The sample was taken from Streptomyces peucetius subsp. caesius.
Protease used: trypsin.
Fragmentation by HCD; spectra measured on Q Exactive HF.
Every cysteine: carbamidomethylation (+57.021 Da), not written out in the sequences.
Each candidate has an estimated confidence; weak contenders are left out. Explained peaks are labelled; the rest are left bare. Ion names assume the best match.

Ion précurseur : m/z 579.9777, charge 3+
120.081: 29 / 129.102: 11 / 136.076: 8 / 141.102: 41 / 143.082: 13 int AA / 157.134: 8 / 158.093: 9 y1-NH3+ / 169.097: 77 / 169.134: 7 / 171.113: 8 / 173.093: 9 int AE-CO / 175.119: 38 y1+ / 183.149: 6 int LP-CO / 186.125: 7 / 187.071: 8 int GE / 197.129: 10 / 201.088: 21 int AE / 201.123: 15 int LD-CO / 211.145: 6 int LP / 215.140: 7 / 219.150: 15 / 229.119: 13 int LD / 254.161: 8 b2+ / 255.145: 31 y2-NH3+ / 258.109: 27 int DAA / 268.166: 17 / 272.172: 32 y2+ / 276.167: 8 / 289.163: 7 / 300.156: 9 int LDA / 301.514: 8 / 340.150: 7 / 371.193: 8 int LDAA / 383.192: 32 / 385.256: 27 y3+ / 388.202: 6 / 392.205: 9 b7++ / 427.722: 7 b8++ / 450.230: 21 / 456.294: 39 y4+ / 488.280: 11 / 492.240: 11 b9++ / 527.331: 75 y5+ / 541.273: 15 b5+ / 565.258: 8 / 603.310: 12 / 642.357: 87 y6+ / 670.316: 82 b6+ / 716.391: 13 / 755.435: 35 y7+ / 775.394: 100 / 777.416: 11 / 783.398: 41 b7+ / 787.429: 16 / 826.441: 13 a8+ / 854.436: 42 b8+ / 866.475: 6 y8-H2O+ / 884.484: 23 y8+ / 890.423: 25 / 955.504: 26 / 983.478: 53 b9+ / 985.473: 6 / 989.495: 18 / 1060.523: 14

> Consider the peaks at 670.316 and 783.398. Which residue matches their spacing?
The peaks are 113.082 apart, matching leucine or isoleucine (L/I) with residue mass 113.084.

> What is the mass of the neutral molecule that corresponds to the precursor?
First m/z − 1.00728, then × 3: 1736.911 Da.

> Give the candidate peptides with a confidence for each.
RPTGEEIAELDAALPR
Est. probability: 99%

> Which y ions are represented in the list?
y1, y2, y3, y4, y5, y6, y7 and y8.

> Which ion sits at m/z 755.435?
The ion y7+ accounts for m/z 755.435: the last 7 residues (LDAALPR), charge 1+.

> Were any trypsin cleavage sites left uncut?
Zero missed sites.

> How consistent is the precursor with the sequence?
The calculated m/z comes out at 579.9758, for an error of +3.2 ppm.